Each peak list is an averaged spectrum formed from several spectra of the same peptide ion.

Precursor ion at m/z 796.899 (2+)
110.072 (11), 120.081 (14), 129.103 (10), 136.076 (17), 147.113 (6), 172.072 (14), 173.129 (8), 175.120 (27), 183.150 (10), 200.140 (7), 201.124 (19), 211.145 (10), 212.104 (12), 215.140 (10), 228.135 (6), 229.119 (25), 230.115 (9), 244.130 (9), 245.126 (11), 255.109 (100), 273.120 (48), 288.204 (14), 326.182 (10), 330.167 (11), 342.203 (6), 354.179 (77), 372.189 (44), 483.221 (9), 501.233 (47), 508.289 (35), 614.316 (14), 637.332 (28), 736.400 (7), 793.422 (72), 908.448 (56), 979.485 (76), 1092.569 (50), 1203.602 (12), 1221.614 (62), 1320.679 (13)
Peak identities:
mz,ion
175.120,y1
288.204,y2
508.289,y4
637.332,y5
736.400,y6
793.422,y7
908.448,y8
979.485,y9
1092.569,y10
1221.614,y11
1320.679,y12
172.072,b2
273.120,b3
372.189,b4
501.233,b5
614.316,b6
1203.602,y11-H2O
255.109,b3-H2O
354.179,b4-H2O
483.221,b5-H2O
245.126,a3
173.129,TV-CO internal
201.124,TV internal
229.119,VE internal
330.167,TVE internal
342.203,VEL internal
136.076,Y immonium
Suggested sequence: [Carbamyl]-GATVELADGVEGYLR
Est. probability: 99%
Formula: C68H109N19O25 | Calculated monoisotopic mass: 1591.7842 Da | Intensity explained: 88% | Bonds covered: 12 of 14 | Organism: Escherichia coli | Order not shown by the fragments: G1-A2, G12-Y13

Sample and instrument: Organism of origin: Escherichia coli. Tandem mass spectra were obtained by HCD.